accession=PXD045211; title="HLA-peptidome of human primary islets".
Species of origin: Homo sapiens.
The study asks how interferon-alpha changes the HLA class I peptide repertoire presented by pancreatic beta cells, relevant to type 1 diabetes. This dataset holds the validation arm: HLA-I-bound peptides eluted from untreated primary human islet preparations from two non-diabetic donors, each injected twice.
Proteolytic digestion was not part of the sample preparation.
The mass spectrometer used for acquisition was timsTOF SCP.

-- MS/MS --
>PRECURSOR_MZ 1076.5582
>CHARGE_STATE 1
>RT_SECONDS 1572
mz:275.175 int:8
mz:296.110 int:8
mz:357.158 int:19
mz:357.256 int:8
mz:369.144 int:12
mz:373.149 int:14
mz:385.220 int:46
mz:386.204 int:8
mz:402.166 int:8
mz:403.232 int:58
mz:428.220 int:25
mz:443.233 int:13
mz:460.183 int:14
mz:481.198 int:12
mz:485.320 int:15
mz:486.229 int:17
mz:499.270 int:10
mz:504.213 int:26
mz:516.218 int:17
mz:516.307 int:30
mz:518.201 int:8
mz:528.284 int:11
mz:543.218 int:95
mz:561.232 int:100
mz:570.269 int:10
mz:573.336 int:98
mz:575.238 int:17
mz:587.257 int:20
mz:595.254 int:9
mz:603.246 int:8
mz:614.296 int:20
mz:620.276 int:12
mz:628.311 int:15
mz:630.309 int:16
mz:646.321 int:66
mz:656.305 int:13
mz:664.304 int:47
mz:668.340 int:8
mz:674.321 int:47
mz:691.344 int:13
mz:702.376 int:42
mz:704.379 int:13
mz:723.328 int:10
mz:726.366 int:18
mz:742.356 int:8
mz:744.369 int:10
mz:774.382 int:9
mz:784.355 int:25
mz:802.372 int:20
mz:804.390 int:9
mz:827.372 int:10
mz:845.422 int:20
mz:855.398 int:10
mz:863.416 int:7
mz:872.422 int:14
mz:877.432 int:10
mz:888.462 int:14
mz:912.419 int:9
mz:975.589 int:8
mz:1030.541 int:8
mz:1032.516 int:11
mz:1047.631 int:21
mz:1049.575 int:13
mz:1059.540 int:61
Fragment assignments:
y3 +AGK 275.18
y4 +Q 403.23
y5 +I 516.31
y6 +G 573.34
y7 +E 702.38
y8 +W 888.46
b4 504.21
b5 +G 561.23
b6 +I 674.32
b7 +Q 802.37
y4-H2O 385.22
b5-H2O 543.22
b6-H2O 656.31
b7-H2O 784.36
b8-H2O 855.40
b9-H2O 912.42
a6 646.32
a7 774.38
parent-NH3 1059.54
WEG internal 373.15
EGIQ internal 428.22
WEGI internal 486.23
Peptide candidates:
  STWEGIQAGK: 0.99
Formula: C47H73N13O16
Error: +19.6 ppm
Backbone bonds with an ion: 6 of 9
From protein: Transaldolase (TALDO1, P37837)
Position in protein: 145-154
Order taken from the database: S1-T2, A8-K10